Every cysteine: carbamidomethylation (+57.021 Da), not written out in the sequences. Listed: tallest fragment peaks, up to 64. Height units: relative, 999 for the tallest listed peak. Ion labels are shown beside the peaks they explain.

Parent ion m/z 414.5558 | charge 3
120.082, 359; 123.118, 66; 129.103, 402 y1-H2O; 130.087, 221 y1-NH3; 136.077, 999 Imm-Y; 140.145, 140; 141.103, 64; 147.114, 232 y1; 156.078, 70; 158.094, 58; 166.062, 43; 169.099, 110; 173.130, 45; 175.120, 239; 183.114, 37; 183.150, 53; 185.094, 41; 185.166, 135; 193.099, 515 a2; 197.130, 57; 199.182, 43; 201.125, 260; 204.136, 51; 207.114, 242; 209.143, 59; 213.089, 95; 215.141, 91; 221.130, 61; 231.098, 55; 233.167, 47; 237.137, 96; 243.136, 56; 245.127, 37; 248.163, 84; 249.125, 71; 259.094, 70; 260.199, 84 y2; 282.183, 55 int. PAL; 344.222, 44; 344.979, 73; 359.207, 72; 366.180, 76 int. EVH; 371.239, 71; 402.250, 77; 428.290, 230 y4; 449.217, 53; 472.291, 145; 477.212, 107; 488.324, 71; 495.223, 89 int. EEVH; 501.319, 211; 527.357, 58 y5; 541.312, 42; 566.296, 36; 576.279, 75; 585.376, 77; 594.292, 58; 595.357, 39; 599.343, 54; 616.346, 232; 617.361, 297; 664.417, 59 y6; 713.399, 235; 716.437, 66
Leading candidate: GYEEVHVPALK (0.85)
Monoisotopic mass: 1240.6452 Da; Mass error: +0.3 ppm; Explained intensity: 37%; Cleavages seen: 5 of 10; Measured neutral mass: 1240.646 Da

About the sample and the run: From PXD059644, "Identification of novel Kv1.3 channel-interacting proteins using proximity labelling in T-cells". Biological source: Homo sapiens. Proximity-labelling proteomics to find proteins interacting with the Kv1.3 potassium channel in Jurkat T cells. TurboID was fused to the N or C terminus of Kv1.3, or to a C-terminal fusion lacking the PDZ-binding motif, and stably expressed. Biotinylated proteins (streptavidin pull-down) and whole-cell proteomes were compared with untransduced control cells (n=3 per group). Sample details: strain: Jurkat clone E6-1; material: cells; medium: RPMI-1640 with 10% FBS. The proteins had been digested by trypsin. Spectra from Q Exactive. Fragments with a clear isotope pattern were recalculated as singly charged ions.